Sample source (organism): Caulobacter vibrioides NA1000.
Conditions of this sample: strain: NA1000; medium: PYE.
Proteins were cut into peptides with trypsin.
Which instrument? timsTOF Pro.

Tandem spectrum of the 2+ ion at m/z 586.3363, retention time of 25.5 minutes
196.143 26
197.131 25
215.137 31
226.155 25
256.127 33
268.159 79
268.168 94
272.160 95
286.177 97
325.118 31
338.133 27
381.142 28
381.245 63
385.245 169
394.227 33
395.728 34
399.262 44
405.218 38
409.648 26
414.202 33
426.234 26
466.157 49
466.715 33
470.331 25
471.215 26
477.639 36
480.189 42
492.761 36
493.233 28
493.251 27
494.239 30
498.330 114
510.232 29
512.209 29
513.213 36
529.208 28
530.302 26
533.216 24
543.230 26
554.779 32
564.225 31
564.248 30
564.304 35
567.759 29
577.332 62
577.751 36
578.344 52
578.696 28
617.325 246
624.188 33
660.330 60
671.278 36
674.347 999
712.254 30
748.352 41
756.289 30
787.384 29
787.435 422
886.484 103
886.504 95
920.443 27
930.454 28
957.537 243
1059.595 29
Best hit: LTAVLGPTNTGK, fairly confident
Mods: none
Molecular formula: C51H90N14O17
Precursor error: -2.4 ppm
Matched intensity: 61%
Taxon: Caulobacter vibrioides
Observed mass: 1170.658 Da
Assignments: b2-H2O = 197.131; b2 = 215.137; b3-H2O = 268.168; internal-TAV = 272.160; b3 = 286.177; b4 = 385.245; internal-PTNT = 414.202; b5 = 498.330; precursor-H2O(2+) = 577.332; y6 = 617.325; y7 = 674.347; y8 = 787.435; y9 = 886.504; y10 = 957.537